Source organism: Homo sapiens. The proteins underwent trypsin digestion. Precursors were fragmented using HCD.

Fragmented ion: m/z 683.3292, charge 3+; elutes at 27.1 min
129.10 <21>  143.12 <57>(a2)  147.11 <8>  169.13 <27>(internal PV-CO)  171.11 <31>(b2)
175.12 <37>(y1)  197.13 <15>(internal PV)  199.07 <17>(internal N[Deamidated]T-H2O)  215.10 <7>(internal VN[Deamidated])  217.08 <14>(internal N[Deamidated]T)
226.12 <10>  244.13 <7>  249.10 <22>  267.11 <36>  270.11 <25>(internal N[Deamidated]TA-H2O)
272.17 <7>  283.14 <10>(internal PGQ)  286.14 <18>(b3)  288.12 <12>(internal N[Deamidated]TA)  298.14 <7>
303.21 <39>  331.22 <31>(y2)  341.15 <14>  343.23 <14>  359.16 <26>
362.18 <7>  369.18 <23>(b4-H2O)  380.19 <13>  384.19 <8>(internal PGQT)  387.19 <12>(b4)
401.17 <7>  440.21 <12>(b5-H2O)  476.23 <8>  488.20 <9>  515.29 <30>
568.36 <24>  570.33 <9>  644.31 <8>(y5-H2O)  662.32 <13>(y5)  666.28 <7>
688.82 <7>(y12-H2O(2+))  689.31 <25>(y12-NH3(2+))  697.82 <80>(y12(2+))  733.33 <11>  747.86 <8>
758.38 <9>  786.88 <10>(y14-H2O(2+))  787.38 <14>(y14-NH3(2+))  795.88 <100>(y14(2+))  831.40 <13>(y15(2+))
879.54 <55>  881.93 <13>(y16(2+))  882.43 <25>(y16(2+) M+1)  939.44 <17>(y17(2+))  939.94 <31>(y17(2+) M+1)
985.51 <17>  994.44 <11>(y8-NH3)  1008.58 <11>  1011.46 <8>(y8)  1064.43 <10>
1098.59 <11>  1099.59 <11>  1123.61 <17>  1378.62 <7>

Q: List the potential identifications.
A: AVN[Deamidated]TAPVPGQTPHDESDRR
Match confidence: 0.99

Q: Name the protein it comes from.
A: Synaptotagmin-7 (SYT7, O43581), residues 79 to 97.

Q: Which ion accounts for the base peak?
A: The peak at m/z 795.88 is the ion y14(2+), which here means the last 14 residues (PVPGQTPHDESDRR), charge 2+.

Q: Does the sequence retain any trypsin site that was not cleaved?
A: The chain stayed uncut after R18, which makes 1.